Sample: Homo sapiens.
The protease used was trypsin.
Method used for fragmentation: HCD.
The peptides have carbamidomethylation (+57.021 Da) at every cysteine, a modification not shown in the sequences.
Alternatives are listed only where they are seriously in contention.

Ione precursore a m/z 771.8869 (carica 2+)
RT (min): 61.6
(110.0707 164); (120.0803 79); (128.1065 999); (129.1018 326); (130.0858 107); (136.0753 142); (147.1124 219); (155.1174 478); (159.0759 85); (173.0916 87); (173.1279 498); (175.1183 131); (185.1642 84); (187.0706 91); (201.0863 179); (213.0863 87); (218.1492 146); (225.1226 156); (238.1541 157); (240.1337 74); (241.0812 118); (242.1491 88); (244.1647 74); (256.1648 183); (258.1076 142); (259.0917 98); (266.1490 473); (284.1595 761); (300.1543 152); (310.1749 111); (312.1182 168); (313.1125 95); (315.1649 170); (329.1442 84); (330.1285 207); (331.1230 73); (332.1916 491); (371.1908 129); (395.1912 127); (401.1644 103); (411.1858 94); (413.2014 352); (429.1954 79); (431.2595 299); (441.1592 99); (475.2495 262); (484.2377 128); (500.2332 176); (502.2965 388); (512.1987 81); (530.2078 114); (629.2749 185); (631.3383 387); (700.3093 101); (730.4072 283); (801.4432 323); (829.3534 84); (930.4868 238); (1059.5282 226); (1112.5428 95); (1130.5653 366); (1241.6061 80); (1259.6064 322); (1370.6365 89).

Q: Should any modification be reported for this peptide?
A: Yes. Present: acetylation on the N-terminus.

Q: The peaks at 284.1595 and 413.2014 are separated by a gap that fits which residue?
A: Gap of 129.0419 observed, consistent with residue mass 129.0426 for glutamate (E).

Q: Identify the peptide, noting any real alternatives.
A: (ac)-LQEAEEAVEAVNAK, probability 99%

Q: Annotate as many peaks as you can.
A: a1 at 128.1065 | y1-H2O at 129.1018 | y1-NH3 at 130.0858 | y1 at 147.1124 | internal EA-CO at 173.0916 | internal EA at 201.0863 | y2 at 218.1492 | internal EE-H2O at 241.0812 | a2 at 256.1648 | internal QE at 258.1076 | internal EE at 259.0917 | b2-H2O at 266.1490 | b2 at 284.1595 | internal EAV at 300.1543 | internal EAE-H2O at 312.1182 | y3-NH3 at 315.1649 | internal QEA at 329.1442 | internal EAE at 330.1285 | y3 at 332.1916 | internal AVEA at 371.1908 | b3-H2O at 395.1912 | internal AEEA at 401.1644 | b3 at 413.2014 | internal EEAV at 429.1954 | y4 at 431.2595 | b4 at 484.2377 | y5 at 502.2965 | y6 at 631.3383 | y7 at 730.4072 | y8 at 801.4432 | y9 at 930.4868 | y10 at 1059.5282 | y11 at 1130.5653 | y12-H2O at 1241.6061 | y12 at 1259.6064 | y13-NH3 at 1370.6365